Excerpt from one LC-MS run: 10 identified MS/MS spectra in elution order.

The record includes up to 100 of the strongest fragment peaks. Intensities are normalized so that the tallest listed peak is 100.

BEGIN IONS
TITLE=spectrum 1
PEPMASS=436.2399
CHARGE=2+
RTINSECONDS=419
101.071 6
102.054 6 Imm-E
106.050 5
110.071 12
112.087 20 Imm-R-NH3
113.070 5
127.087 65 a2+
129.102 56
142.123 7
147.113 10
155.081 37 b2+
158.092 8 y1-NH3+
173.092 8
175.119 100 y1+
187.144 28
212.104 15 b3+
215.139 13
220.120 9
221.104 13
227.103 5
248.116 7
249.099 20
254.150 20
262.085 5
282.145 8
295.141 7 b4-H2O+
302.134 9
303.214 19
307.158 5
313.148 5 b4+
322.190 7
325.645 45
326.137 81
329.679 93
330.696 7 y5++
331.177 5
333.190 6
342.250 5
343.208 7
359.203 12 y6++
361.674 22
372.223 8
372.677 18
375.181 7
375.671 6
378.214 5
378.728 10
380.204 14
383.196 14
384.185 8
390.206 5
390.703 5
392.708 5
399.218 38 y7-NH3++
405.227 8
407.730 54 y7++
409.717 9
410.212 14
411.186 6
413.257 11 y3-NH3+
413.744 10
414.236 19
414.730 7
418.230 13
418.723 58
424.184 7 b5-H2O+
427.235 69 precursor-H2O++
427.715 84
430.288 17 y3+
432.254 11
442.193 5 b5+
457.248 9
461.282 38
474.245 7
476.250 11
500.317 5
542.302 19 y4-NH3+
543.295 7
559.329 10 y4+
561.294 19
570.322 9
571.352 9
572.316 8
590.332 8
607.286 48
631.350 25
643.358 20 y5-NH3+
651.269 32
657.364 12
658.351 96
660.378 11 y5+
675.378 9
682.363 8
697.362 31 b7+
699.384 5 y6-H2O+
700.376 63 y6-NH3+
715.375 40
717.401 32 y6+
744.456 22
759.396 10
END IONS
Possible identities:
1. GPGTEVRR	almost certain, 99%
Protein: Ketol-acid reductoisomerase (NADP(+)) (ilvC, B2URB8) | Stretches of unproven order: V6-R7

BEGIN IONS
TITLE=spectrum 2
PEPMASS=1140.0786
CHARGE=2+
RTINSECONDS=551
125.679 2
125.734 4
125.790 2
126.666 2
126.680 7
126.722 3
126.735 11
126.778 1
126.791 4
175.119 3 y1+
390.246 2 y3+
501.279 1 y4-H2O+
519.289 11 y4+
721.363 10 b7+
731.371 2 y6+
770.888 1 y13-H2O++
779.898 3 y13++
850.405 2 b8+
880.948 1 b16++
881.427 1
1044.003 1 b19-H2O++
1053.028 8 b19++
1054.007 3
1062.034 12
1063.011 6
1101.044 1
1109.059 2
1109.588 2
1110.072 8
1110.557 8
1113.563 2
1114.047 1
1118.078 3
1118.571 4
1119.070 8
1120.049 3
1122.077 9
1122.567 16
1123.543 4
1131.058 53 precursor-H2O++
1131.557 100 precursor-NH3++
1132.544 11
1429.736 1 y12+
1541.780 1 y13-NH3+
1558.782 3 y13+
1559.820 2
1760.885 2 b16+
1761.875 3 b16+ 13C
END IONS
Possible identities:
1. AVQLHGDEGRETVRPDESKR	highly likely, 90%
Protein: PpiC-type peptidyl-prolyl cis-trans isomerase (Amuc_0289, B2UMS5) | Stretches of unproven order: A1-D7, G9-R14, P15-D16, S18-K19

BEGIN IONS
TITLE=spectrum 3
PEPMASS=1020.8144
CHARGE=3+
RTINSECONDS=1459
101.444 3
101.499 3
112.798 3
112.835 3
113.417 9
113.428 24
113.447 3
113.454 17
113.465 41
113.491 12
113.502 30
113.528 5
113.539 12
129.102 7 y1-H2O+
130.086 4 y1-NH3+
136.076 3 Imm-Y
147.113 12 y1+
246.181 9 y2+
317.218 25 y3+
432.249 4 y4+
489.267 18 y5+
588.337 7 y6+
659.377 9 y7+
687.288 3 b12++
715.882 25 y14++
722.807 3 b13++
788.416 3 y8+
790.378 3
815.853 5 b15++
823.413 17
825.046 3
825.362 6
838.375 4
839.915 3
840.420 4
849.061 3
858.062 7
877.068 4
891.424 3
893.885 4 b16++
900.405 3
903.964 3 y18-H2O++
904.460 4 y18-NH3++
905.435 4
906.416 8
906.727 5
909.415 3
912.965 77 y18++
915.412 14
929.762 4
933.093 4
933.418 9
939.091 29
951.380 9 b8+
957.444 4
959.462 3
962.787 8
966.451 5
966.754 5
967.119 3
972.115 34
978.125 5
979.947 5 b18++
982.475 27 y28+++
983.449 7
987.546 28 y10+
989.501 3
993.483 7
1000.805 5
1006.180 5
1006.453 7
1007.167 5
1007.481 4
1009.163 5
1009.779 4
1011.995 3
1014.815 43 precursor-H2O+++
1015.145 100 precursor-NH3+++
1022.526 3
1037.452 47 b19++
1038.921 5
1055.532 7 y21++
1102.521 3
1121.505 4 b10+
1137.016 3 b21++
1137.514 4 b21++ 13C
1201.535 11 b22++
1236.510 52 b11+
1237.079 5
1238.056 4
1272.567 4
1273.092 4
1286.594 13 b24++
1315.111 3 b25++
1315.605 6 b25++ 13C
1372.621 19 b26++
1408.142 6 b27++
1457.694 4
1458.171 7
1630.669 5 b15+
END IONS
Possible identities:
1. DAYQDSRDAVDHAADRTADKAEAVGDAVK	almost certain, 99%
Protein: Late embryogenesis abundant protein (Amuc_0882, B2UQI0) | Stretches of unproven order: A2-D8, A9-V10, A14-D15, T17-A18, K20-A21

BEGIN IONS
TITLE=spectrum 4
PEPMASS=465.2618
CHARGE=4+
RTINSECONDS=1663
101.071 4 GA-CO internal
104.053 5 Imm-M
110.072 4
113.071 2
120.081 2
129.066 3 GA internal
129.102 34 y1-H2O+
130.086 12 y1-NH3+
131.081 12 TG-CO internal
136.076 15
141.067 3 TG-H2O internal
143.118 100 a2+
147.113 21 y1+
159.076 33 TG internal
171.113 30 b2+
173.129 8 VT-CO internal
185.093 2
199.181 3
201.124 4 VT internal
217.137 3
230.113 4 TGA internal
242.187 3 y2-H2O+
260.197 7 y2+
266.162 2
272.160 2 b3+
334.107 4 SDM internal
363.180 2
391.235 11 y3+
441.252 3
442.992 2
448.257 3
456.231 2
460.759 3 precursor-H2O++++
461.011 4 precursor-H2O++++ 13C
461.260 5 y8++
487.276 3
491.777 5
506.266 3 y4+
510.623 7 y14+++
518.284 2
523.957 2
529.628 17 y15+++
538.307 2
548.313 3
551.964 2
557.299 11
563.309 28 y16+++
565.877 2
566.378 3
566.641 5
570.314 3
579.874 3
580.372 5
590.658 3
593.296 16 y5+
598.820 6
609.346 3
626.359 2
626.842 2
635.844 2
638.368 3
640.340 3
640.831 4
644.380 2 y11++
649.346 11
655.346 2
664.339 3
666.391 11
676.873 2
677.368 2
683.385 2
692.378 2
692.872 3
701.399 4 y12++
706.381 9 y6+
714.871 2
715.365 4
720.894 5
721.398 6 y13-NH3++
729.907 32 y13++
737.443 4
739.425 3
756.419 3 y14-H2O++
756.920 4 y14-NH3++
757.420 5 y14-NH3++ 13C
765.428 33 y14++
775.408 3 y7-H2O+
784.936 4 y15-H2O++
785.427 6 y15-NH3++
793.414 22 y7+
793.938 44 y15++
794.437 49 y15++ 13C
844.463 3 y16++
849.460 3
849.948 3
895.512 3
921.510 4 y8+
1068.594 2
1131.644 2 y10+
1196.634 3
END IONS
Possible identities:
1. AVTGAGNRPLKSLSDMLK	almost certain, 99%
Protein: DNA-directed RNA polymerase subunit beta' (rpoC, B2UQY1) | Stretches of unproven order: A1-V2, P9-L10

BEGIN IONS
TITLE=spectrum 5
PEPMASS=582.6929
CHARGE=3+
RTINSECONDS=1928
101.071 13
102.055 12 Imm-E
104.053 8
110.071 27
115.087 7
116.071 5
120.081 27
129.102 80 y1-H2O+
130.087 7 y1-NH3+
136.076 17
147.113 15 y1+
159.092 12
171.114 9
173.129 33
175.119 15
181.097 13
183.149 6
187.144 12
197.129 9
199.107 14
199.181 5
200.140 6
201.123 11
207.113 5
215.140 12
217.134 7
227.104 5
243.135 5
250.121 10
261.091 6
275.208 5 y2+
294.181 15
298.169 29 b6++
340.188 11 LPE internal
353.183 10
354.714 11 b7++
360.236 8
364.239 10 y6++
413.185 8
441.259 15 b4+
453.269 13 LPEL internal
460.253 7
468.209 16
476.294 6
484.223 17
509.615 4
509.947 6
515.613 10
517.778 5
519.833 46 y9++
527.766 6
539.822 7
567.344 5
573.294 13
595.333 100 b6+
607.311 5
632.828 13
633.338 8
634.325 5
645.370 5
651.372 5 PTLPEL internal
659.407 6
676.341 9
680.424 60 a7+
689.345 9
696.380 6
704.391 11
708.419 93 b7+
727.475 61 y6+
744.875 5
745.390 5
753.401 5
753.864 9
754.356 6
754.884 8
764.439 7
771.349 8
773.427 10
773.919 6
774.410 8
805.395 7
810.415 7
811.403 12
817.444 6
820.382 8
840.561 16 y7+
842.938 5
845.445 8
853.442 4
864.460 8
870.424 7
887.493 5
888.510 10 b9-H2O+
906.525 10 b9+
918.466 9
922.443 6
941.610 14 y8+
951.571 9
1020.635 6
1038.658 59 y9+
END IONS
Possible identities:
1. GRLNPGIPTLPELLKK	almost certain, 98%
Protein: Sulfatase (Amuc_0565, B2UPC5) | Stretches of unproven order: G1-N4, P5-G6, P11-L14

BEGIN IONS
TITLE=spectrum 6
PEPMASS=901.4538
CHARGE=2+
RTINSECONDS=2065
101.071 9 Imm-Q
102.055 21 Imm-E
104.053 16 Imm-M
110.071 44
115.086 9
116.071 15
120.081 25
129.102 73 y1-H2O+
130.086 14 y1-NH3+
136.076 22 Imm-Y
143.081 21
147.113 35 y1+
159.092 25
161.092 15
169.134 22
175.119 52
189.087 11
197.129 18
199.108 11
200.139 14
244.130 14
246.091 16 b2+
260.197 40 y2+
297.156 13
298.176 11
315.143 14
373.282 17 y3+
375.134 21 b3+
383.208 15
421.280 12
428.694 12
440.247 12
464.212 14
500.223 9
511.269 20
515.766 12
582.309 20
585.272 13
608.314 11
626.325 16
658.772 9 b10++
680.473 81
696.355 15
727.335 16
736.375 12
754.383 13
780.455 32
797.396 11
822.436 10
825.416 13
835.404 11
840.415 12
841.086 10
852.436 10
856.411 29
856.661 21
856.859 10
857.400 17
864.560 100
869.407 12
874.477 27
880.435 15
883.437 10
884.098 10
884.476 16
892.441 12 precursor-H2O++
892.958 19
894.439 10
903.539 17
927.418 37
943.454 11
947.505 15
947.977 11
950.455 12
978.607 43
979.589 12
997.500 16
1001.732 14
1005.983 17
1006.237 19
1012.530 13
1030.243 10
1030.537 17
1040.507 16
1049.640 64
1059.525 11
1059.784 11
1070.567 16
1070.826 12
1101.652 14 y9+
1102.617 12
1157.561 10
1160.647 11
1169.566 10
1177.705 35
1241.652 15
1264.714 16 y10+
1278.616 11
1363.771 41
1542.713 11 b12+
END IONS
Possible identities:
1. MNEYYAQMREIILK	highly likely, 90%
Protein: Beta-galactosidase (Amuc_0771, B2UQ71) | Stretches of unproven order: M1-N2, A6-E10

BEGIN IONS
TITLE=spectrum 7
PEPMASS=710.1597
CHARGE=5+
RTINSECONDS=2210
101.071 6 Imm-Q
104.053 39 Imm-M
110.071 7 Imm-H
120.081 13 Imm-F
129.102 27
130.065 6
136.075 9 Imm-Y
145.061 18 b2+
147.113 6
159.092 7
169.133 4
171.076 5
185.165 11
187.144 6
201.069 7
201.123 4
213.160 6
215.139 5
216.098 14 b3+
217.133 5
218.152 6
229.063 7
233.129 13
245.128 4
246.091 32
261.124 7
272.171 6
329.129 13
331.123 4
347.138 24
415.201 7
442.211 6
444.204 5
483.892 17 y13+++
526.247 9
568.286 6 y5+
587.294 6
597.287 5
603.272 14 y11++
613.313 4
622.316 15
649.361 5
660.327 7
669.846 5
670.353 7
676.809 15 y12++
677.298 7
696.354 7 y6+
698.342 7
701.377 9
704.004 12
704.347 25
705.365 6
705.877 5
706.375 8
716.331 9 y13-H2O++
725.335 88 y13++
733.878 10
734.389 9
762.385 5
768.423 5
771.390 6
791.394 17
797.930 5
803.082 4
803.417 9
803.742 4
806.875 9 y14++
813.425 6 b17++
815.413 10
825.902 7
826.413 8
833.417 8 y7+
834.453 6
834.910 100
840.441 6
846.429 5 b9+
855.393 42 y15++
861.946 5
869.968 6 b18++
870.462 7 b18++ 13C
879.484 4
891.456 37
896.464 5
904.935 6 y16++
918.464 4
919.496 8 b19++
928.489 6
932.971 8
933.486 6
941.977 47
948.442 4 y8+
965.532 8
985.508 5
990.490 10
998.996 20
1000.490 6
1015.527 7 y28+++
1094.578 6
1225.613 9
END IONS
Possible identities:
1. SGASSLTELAHMGKAALLVPYPFAADDHQAHNAR	highly likely, 90%
Protein: UDP-N-acetylglucosamine--N-acetylmuramyl-(pentapeptide) pyrophosphoryl-undecaprenol N-acetylglucosamine transferase (murG, B2UPW1) | Stretches of unproven order: S1-G2, S4-L6, T7-L9, A10-L17, A24-D26, A30-R34

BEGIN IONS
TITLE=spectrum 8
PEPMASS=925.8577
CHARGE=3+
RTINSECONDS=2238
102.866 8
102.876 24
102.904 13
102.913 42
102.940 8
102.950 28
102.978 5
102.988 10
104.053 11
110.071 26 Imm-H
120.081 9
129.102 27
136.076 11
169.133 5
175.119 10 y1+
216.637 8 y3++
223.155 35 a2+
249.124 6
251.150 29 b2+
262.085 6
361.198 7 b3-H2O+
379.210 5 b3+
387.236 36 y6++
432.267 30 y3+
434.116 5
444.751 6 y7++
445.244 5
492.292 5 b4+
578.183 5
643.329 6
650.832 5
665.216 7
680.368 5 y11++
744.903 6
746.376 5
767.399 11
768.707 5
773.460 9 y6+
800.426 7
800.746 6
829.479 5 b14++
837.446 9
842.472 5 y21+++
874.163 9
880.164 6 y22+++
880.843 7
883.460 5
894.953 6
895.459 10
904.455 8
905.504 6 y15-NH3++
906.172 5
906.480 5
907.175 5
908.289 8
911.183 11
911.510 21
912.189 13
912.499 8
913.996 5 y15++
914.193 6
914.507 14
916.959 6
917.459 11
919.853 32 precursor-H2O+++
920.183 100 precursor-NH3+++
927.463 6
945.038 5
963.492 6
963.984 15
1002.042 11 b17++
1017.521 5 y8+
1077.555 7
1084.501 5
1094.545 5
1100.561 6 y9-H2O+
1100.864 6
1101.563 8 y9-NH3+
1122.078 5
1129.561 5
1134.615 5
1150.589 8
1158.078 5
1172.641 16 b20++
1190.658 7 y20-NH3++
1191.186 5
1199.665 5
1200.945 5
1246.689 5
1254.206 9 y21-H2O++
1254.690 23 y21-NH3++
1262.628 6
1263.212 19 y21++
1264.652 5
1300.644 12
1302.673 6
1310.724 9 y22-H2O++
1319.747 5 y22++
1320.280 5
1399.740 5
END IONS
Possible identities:
1. HIQLTLSRPKLEQLTEDLLDRTR	almost certain, 99%
Protein: Chaperone protein DnaK (dnaK, B2UKV6) | Stretches of unproven order: T5-R8, P9-E12, Q13-L14, L18-D20, R21-T22

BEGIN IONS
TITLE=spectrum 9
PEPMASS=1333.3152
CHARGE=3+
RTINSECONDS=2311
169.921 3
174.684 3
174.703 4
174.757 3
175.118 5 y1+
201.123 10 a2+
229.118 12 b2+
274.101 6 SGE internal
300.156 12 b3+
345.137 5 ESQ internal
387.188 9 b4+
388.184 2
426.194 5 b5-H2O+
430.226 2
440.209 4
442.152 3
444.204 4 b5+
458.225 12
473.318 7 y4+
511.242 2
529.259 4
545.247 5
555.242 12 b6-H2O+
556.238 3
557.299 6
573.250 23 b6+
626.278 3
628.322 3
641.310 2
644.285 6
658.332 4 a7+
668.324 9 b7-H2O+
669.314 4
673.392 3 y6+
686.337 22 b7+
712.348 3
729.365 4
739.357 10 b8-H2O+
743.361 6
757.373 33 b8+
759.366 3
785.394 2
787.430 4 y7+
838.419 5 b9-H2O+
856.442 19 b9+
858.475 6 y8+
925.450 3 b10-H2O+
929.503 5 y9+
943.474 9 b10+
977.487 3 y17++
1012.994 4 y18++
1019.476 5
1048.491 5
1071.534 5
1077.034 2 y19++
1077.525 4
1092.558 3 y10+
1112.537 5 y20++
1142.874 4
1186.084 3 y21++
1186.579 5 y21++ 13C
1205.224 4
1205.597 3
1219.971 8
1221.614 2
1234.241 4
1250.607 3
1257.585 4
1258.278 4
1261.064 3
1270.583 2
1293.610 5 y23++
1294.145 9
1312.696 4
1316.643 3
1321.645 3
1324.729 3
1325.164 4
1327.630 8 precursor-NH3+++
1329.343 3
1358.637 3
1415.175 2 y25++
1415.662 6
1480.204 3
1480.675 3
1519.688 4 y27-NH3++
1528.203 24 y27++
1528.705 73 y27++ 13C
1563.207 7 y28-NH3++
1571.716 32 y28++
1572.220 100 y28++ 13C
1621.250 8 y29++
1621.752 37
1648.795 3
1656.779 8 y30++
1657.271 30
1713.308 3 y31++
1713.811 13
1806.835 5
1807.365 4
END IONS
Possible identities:
1. DLASGELAVSPENESQFAQAREAFETQYAANAEGKLR	almost certain, 99%
Protein: Uncharacterized protein (Amuc_2112, B2UPP3) | Stretches of unproven order: D1-L2, P11-E12, N13-E14, S15-Q16, R21-Q27, A32-E33, G34-L36

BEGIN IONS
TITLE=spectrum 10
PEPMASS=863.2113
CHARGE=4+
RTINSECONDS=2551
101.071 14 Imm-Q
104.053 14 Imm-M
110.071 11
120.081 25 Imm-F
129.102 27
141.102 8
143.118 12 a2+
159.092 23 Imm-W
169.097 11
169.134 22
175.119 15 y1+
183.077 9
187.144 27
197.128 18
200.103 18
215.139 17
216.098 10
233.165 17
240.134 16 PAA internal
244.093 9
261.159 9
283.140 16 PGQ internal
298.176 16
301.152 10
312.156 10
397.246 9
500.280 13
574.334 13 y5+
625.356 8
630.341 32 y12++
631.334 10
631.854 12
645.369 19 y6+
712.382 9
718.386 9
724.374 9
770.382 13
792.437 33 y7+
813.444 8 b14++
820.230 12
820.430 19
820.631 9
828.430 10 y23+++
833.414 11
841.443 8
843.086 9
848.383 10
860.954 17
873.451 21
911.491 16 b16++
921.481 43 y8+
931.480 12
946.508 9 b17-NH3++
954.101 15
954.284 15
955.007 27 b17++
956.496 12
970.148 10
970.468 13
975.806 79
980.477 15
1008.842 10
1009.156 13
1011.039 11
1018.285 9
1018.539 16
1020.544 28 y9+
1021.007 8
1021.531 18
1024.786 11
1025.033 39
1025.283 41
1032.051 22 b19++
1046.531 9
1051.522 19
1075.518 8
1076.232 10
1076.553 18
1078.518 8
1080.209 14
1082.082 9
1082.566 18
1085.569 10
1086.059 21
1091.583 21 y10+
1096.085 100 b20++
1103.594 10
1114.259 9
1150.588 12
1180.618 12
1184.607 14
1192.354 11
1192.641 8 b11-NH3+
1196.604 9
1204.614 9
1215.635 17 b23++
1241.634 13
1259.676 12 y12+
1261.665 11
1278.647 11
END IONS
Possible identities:
1. GIGWGLRQVLEEMRPVSPGQPAAVEFAEAAKR	highly likely, 90%
Protein: Uncharacterized protein (Amuc_1579, B2ULL2) | Stretches of unproven order: G1-V9, L10-R14, P15-V16, P18-G19, P21-A22, E28-K31

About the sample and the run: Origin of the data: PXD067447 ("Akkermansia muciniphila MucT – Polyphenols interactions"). The sample analysed here came from Akkermansia muciniphila ATCC BAA-835. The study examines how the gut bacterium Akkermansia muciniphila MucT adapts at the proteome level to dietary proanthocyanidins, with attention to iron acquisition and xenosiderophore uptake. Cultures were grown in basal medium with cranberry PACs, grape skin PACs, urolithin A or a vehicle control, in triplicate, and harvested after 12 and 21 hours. Sample details: strain: MucT (ATCC BAA-835); material: cells; medium: basal medium; treatment: vehicle control; time: 12 h. Protease: trypsin. Instrument = Orbitrap Exploris 480; fragmentation = HCD.